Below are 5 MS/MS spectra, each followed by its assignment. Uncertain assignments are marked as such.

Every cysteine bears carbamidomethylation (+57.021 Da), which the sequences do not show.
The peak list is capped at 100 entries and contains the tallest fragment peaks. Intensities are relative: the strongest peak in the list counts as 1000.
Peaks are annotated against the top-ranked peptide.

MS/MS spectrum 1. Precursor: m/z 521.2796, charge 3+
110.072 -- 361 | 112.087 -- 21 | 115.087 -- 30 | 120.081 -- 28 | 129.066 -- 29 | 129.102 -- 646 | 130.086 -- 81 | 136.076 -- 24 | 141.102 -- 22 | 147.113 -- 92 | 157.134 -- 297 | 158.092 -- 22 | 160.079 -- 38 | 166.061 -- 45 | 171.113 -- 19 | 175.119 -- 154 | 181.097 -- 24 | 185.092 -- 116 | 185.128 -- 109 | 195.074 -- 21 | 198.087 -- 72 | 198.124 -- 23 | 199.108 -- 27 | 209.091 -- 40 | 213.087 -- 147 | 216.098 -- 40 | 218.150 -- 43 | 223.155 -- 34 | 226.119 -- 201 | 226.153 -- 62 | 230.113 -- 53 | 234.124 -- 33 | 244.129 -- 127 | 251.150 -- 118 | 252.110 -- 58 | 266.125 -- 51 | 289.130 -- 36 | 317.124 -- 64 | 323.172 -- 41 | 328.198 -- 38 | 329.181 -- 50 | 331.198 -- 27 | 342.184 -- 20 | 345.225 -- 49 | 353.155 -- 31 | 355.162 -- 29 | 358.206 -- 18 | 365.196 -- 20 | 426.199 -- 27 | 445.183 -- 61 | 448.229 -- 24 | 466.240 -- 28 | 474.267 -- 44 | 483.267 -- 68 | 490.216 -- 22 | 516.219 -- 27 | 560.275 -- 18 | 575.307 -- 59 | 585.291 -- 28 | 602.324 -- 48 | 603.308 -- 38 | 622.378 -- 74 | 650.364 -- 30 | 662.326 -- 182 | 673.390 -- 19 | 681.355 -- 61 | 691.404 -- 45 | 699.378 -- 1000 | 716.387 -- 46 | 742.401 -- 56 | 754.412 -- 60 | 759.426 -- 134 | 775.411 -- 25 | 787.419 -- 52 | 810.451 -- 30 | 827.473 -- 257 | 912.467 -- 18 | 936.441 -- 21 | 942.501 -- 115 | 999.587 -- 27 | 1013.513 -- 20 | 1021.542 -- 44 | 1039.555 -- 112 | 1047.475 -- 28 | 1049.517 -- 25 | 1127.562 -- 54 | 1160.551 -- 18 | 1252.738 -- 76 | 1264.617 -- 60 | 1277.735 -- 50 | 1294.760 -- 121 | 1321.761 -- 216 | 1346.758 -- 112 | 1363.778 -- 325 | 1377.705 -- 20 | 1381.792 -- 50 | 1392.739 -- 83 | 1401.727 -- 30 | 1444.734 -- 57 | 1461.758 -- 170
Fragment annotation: none
Likeliest peptide: not identified

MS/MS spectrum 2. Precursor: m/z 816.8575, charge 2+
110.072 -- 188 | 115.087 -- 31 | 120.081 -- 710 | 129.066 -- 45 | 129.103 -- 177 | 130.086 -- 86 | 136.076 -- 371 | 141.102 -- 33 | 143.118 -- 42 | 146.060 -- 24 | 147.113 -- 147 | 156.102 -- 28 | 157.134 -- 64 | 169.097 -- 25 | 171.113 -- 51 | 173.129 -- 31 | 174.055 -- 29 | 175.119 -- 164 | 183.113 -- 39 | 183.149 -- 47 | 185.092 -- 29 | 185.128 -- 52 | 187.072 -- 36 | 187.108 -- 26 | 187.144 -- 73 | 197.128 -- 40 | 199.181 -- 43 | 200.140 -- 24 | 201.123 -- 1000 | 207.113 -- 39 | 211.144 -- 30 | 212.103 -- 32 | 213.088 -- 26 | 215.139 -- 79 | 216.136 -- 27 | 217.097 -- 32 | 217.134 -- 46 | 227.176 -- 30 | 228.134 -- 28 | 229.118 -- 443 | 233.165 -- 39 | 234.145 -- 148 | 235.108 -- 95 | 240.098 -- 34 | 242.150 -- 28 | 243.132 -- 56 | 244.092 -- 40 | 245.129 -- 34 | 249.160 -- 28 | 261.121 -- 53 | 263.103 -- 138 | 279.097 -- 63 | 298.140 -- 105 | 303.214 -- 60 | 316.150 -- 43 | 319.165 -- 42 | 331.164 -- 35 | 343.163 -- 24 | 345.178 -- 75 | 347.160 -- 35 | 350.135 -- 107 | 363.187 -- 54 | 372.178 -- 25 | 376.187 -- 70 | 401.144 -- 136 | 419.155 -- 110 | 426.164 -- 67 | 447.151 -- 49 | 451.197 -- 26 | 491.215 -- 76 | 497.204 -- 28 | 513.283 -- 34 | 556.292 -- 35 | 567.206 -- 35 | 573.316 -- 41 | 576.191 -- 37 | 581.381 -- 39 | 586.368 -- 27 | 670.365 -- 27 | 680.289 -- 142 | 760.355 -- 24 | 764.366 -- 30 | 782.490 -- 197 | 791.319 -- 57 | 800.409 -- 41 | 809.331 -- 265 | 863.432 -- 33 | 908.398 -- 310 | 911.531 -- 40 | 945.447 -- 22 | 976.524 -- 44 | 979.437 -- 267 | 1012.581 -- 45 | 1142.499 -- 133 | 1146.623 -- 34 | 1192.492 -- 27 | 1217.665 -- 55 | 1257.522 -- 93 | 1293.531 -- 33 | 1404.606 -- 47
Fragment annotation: 147.113: y1 +K, 234.145: y2 +S, 363.187: y3 +E, 680.289: y6 +N(-17.03)GY, 809.331: y7 +E, 908.398: y8 +V, 979.437: y9 +A, 1142.499: y10 +Y, 1257.522: y11 +D, 1404.606: y12 +F, 229.118: b2 +DI, 376.187: b3 +F, 491.215: b4 +D, 129.103: y1-H2O, 130.086: y1-NH3, 216.136: y2-H2O, 345.178: y3-H2O, 791.319: y7-H2O, 201.123: a2, 143.118: internal AV-CO, 171.113: internal AV, 207.113: internal YA-CO, 235.108: internal YA, 263.103: internal FD, 279.097: internal DY, 350.135: internal DYA, 426.164: internal FDY, 447.151: internal EN(-17.03)GY, 497.204: internal FDYA, 120.081: immonium F, 136.076: immonium Y
Likeliest peptide: DIFDYAVEN(-17.03)GYESK
Certainty: likely

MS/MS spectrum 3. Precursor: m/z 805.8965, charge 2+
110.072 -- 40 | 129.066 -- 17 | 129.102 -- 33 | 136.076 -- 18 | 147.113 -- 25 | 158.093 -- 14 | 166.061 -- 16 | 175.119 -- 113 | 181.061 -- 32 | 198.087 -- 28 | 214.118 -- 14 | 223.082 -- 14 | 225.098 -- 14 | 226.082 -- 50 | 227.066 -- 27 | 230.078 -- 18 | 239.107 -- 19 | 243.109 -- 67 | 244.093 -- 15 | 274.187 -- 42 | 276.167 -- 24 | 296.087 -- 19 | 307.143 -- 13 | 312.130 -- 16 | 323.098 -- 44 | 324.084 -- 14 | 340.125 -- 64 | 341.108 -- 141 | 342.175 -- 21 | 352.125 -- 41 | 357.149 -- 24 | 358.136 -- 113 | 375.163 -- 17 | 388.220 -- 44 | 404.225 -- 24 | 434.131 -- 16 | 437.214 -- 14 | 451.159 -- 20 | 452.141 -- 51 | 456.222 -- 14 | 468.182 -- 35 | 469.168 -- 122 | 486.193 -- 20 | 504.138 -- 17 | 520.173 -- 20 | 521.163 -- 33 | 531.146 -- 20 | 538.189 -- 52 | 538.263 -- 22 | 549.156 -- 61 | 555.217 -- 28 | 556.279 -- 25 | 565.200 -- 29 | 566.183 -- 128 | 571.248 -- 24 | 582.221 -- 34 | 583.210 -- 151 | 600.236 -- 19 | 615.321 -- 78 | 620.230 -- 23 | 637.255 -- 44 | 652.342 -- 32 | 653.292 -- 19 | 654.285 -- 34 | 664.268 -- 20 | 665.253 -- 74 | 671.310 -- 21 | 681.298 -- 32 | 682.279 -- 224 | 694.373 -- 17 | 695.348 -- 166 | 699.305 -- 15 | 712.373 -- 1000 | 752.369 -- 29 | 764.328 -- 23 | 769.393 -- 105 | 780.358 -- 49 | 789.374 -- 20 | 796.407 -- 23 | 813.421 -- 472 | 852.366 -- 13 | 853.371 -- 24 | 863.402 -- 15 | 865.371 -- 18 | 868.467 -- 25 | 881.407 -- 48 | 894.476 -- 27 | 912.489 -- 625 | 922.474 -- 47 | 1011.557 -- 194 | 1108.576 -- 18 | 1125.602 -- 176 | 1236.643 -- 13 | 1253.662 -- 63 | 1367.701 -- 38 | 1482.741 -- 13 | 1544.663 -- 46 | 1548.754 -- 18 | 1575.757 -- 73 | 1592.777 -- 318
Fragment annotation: 175.119: y1 +R, 276.167: y2 +T, 404.225: y3 +Q, 615.321: y5 +PN, 712.373: y6 +P, 813.421: y7 +T, 912.489: y8 +V, 1011.557: y9 +V, 1125.602: y10 +N, 1253.662: y11 +Q, 1367.701: y12 +N, 1482.741: y13 +N(+0.98), 244.093: b2 +QN(+0.98), 358.136: b3 +N, 486.193: b4 +Q, 600.236: b5 +N, 699.305: b6 +V, 158.093: y1-NH3, 695.348: y6-NH3, 894.476: y8-H2O, 1108.576: y10-NH3, 1236.643: y11-NH3, 226.082: b2-H2O, 227.066: b2-NH3, 340.125: b3-H2O, 341.108: b3-NH3, 468.182: b4-H2O, 469.168: b4-NH3, 582.221: b5-H2O, 583.210: b5-NH3, 681.298: b6-H2O, 682.279: b6-NH3, 780.358: b7-H2O, 881.407: b8-H2O, 671.310: a6, 214.118: internal NV, 230.078: internal N(+0.98)N, 243.109: internal NQ, 342.175: internal QNV, 357.149: internal NQN, 437.214: internal PPNQ, 456.222: internal NQNV, 538.263: internal PPNQT
Likeliest peptide: QN(+0.98)NQNVVTPPNQTR
Certainty: very likely
Alternatives: QNN(+0.98)QNVVTPPNQTR (long shot)
Chemical formula: C65H107N23O25 | Intensity explained: 68% | Source protein: Protein mahjong (LOC118278579, A0A9R0E6Q5)

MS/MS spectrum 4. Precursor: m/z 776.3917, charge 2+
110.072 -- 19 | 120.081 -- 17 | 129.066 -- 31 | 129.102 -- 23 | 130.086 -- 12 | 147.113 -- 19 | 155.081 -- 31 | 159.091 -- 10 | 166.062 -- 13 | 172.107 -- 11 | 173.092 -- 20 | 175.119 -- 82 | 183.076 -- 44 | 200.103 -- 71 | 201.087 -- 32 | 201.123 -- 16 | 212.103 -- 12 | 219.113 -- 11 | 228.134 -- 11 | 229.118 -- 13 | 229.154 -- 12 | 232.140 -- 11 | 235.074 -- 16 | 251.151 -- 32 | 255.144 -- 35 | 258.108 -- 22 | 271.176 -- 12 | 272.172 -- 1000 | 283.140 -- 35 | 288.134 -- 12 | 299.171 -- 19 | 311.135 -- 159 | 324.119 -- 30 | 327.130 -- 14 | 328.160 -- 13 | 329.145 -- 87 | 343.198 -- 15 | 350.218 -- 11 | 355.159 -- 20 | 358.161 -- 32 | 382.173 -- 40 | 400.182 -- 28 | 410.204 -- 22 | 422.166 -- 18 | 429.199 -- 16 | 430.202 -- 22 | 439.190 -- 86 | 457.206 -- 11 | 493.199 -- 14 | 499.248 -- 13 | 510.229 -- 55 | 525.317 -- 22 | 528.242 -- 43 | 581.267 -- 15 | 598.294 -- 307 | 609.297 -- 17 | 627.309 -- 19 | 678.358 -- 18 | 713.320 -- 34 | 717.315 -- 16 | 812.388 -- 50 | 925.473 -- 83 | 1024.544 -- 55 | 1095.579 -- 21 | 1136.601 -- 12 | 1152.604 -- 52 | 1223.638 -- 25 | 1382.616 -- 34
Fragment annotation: 175.119: y1 +R, 272.172: y2 +P, 598.294: y5 +PND, 713.320: y6 +D, 812.388: y7 +V, 925.473: y8 +I, 1024.544: y9 +V, 1095.579: y10 +A, 1152.604: y11 +G, 1223.638: y12 +A, 201.087: b2 +EA, 329.145: b3 +Q, 400.182: b4 +A, 457.206: b5 +G, 528.242: b6 +A, 627.309: b7 +V, 255.144: y2-NH3, 581.267: y5-NH3, 183.076: b2-H2O, 311.135: b3-H2O, 382.173: b4-H2O, 439.190: b5-H2O, 510.229: b6-H2O, 609.297: b7-H2O, 173.092: a2, 129.066: internal AG, 172.107: internal AQ-CO, 200.103: internal AQ, 212.103: internal PN, 228.134: internal GAV, 299.171: internal AGAV, 327.130: internal DPN, 328.160: internal AQAG
Likeliest peptide: EAQAGAVIVDPNDPR
Certainty: near certain
Chemical formula: C65H106N20O24 | Intensity explained: 80%

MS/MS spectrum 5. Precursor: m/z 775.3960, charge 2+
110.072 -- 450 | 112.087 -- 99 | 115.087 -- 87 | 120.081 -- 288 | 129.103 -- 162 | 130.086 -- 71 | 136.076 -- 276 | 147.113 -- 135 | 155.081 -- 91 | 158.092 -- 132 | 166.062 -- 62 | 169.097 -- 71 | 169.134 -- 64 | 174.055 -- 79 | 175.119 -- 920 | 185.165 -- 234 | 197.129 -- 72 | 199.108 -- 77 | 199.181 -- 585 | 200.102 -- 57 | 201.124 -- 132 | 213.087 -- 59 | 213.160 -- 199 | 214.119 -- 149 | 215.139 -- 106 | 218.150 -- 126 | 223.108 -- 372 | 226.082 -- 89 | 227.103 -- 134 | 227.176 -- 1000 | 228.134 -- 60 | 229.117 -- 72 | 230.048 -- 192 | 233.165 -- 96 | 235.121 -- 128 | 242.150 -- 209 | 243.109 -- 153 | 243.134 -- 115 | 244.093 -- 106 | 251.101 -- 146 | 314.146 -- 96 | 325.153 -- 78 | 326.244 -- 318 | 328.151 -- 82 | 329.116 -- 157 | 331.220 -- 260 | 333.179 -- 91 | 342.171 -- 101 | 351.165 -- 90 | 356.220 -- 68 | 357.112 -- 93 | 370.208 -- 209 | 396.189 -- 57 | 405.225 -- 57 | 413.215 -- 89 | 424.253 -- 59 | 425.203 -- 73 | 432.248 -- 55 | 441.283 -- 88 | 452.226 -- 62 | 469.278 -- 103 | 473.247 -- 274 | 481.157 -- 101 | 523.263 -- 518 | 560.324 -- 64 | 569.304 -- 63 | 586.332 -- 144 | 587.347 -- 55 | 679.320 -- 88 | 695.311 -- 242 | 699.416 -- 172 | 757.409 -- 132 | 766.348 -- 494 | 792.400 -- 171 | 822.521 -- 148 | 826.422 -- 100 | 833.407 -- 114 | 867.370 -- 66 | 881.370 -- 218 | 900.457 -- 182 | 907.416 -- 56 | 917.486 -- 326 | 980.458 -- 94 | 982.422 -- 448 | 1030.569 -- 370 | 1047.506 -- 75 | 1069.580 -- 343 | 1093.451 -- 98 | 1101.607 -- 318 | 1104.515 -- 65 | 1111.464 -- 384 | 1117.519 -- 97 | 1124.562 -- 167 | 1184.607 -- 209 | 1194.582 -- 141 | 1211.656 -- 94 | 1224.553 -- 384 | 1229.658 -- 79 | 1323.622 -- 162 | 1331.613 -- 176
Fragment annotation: 175.119: y1 +R, 523.263: y4 +GW(+3.99)T, 695.311: y6 +GD, 766.348: y7 +A, 881.370: y8 +D, 982.422: y9 +T, 1111.464: y10 +E, 1224.553: y11 +L, 1323.622: y12 +V, 227.176: b2 +LL, 326.244: b3 +V, 158.092: y1-NH3, 1093.451: y10-H2O, 199.181: a2, 244.093: internal DAG, 112.087: immonium R-NH3
Likeliest peptide: LLVLETDAGDGW(+3.99)TR
Certainty: very likely
Chemical formula: C67H108N18O24 | Intensity explained: 35%

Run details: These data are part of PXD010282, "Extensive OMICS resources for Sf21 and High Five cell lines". The study covers Spodoptera frugiperda and Trichoplusia ni. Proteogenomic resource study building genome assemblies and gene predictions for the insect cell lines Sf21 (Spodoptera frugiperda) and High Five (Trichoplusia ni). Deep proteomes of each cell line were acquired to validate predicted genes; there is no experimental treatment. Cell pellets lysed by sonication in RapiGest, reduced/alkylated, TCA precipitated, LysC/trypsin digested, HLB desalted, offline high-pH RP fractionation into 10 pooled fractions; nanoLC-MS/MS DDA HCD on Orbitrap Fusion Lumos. Proteins were subjected to digestion with trypsin. Charge deconvolution was applied to those fragments whose charge was readable.